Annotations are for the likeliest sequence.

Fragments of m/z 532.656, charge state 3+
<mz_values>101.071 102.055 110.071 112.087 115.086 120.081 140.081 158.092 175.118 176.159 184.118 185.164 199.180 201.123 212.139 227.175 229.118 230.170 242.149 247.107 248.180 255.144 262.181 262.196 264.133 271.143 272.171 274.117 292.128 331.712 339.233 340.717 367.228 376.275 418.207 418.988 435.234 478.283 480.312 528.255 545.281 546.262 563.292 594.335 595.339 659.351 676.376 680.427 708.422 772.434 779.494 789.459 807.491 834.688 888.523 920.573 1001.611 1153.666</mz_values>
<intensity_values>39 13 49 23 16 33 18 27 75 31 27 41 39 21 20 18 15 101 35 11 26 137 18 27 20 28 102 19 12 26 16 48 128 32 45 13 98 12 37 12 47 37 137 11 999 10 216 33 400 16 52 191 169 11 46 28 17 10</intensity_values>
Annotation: 595.339 b3; 708.422 b4; 676.376 y5; 789.459 y6; 807.491 b5; 255.144 y2-NH3; 563.292 y4; 367.228 b1; 272.171 y2; 230.170 cleaved tag; 435.234 y3; 175.118 y1; 779.494 a5; 110.071 H immonium; 545.281 y4-H2O; 888.523 y7; 418.207 y3-NH3; 101.071 Q immonium; 199.180 int. LL-CO; 480.312 b2; 546.262 y4-NH3; 242.149 int. LQ; 680.427 a4; 920.573 b6; 184.118 b1^2; 158.092 y1-NH3; 112.087 R-NH3 immonium; 201.123 int. LD-CO; 264.133 int. QY-CO; 227.175 int. LL; 1001.611 y8; 772.434 y6-NH3; 339.233 a1; 229.118 int. LD; 292.128 int. QY; 659.351 y5-NH3
Proposed peptides: {"[TMT6plex]-HLDLVLLQYPR": "high"}
Mods: a TMT 6/10/11-plex tag on the N-terminus
Chemical formula: C72[13C]4H123N18[15N]O18
Calculated monoisotopic mass: 1594.9398 Da
Cleavages seen: 10 of 10
Species: Nematostella vectensis
Order not fixed by the main ion series: none

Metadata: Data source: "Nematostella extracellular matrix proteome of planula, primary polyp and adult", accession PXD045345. Species: Nematostella vectensis. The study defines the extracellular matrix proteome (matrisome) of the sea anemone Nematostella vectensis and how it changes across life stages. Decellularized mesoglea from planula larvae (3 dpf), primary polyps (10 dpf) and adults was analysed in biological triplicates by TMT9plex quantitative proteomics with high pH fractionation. Sample conditions: material: decellularized mesoglea (extracellular matrix). Digestion: trypsin. MS used: Q Exactive.